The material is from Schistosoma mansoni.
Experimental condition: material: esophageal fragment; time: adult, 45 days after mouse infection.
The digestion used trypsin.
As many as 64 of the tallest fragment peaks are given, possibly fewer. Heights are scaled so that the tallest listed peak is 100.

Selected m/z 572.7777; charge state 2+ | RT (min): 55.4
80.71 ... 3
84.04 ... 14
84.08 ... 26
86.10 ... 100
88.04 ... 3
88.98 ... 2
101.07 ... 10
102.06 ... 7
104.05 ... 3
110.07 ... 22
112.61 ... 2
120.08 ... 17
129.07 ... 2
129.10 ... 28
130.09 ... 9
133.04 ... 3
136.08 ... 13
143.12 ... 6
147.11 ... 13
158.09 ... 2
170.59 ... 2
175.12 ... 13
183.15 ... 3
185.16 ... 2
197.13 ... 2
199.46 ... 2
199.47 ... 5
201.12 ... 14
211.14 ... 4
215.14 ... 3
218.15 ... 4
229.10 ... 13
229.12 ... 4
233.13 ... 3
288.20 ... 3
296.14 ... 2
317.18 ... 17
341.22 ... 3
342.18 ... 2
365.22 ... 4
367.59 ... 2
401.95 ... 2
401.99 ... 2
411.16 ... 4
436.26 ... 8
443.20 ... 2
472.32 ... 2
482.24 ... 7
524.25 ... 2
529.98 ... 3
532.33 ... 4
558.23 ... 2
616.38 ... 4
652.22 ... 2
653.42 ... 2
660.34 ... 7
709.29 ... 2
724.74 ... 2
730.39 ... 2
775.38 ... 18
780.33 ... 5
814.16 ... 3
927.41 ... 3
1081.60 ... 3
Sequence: C(pyrocam)LLDSHAFAK (moderate, 70%)
Precursor neutral mass: 1143.541 Da
Annotated peaks: 147.11 is y1, 218.15 is y2, 365.22 is y3, 436.26 is y4, 660.34 is y6, 775.38 is y7, 709.29 is b6, 780.33 is b7, 927.41 is b8, 129.10 is y1-H2O, 130.09 is y1-NH3, 201.12 is y2-NH3, 229.10 is a2, 342.18 is a3, 229.12 is internal LD, 296.14 is internal SHA, 411.16 is internal DSHA, 443.20 is internal SHAF, 84.08 is K-NH3 immonium, 86.10 is L/I immonium, 88.04 is D immonium, 110.07 is H immonium, 120.08 is F immonium